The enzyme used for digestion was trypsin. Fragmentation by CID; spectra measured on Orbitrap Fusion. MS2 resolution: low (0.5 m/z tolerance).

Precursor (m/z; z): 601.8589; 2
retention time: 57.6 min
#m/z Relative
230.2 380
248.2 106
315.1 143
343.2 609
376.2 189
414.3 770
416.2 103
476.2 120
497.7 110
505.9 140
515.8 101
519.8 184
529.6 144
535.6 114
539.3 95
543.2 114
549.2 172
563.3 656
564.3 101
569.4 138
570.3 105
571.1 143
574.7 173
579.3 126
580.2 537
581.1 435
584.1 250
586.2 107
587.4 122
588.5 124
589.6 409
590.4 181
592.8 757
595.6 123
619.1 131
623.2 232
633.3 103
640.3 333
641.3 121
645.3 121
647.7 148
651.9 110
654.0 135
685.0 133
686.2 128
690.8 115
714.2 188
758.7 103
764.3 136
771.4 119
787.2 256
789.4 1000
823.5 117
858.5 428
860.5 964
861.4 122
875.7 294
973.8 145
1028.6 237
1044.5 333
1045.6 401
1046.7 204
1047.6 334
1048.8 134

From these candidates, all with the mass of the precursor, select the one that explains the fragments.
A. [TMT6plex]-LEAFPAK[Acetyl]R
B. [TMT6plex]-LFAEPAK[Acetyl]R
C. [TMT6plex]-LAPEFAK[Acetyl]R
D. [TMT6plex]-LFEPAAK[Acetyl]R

C, that is, [TMT6plex]-LAPEFAK[Acetyl]R. Ion matches (b and y): 8 for A, 7 for B, 10 for C and 8 for D.

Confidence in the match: 99%
Assignments: 789.4 is y6 | 860.5 is y7 | 414.3 is b2 | 592.8 is parent-H2O++ | 563.3 is y4 | 343.2 is b1 | 858.5 is b6 | 640.3 is b4 | 1028.6 is b7 | 861.4 is y7 iso1 | 641.3 is b4 iso1 | 771.4 is y6-H2O | 416.2 is y3 | 564.3 is y4 iso1